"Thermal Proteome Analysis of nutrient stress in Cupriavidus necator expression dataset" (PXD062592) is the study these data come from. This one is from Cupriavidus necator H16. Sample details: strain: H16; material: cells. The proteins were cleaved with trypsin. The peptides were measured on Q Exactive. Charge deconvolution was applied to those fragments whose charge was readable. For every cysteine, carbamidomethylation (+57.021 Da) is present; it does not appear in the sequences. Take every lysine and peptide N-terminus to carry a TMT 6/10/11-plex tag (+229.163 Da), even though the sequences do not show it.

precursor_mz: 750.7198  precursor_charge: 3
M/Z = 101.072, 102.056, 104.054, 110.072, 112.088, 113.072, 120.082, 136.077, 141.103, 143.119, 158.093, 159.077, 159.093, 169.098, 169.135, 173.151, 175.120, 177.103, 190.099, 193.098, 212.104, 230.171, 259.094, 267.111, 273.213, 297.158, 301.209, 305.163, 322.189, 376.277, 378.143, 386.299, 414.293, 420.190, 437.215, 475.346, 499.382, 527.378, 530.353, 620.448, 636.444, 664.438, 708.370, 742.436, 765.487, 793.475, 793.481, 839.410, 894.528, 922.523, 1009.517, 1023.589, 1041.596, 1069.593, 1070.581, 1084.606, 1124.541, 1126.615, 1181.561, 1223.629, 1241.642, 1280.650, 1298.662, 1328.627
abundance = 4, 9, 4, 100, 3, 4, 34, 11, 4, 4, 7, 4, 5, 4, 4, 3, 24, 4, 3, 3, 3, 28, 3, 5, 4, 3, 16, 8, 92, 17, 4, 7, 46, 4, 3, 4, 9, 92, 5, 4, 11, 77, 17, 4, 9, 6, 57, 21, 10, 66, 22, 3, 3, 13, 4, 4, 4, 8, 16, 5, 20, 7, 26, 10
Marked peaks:
102.056  Imm-E
104.054  Imm-M
110.072  Imm-H
112.088  Imm-R-NH3
120.082  Imm-F
158.093  y1-NH3
159.077  internal SA
175.120  y1
230.171  cleaved tag
259.094  internal EE
267.111  internal HE
273.213  a1
301.209  b1
305.163  y2-NH3
322.189  y2
386.299  a2
414.293  b2
420.190  y3-NH3
437.215  y3
499.382  a3
527.378  b3
636.444  a4
664.438  b4
708.370  y6
765.487  a5
793.475  b5
839.410  y7
894.528  a6
922.523  b6
1009.517  y9
1041.596  a7
1069.593  b7
1124.541  y10
1126.615  b8
1181.561  y11
1223.629  b9-H2O
1241.642  b9
1280.650  b10-H2O
1298.662  b10
1328.627  y12
Interpretation: ALIHEEFGDGIMSAIDFR
Confidence: 99%
Formula: C98[13C]4H157N24[15N]O30S; Theoretical neutral mass: 2249.1353 Da; Mass error: +1.0 ppm; Intensity explained: 84%; Backbone bonds with an ion: 15 of 17; Taxon: Cupriavidus necator